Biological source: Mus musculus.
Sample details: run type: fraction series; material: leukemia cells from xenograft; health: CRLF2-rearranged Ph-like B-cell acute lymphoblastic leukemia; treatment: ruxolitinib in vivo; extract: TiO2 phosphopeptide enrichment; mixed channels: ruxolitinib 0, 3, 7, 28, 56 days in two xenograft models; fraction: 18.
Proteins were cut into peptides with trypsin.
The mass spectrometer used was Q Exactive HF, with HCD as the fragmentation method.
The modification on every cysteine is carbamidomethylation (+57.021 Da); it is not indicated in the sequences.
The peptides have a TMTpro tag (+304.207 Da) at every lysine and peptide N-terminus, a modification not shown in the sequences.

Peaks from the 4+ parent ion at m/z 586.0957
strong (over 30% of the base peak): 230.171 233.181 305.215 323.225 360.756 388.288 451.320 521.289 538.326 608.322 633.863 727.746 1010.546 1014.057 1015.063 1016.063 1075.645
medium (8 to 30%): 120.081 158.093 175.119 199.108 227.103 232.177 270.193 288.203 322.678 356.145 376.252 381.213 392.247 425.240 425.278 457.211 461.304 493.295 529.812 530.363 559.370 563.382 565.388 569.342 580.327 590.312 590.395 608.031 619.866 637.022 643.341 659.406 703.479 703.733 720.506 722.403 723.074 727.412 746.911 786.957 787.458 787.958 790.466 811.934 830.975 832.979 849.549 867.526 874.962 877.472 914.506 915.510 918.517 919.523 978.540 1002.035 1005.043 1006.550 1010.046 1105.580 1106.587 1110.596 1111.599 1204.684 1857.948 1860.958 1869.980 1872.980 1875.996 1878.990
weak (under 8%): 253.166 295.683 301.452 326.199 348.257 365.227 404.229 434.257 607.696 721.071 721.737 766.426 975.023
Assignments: {"305.215": "tag ion", "356.145": "int. EPE", "360.756": "y3^2", "392.247": "b1", "425.278": "y4^2", "451.320": "y1", "493.295": "a2", "521.289": "b2", "529.812": "y6-NH3^2", "538.326": "y6^2", "569.342": "b5^2", "580.327": "a3", "590.312": "b3-H2O", "590.395": "y2-NH3", "607.696": "y10^3", "608.031": "y10^3 13C", "608.322": "b3", "633.863": "b6^2", "659.406": "int. PKE", "703.479": "y3-NH3", "720.506": "y3", "746.911": "b8^2", "849.549": "y4", "867.526": "y9^2", "1075.645": "y6", "1204.684": "y7"}
Interpretation: SESPKEPEQ(deam)LRK [secure, 99%]
Mods: deamidation on Q9
Chemical formula: C84[13C]21H176N20[15N]6O32
Precursor mass error: +2.8 ppm
Intensity explained: 39%
Bonds covered: 8 of 11
From protein: Heterogeneous nuclear ribonucleoprotein A1 (Hnrnpa1, P49312)
Measured neutral mass: 2340.354 Da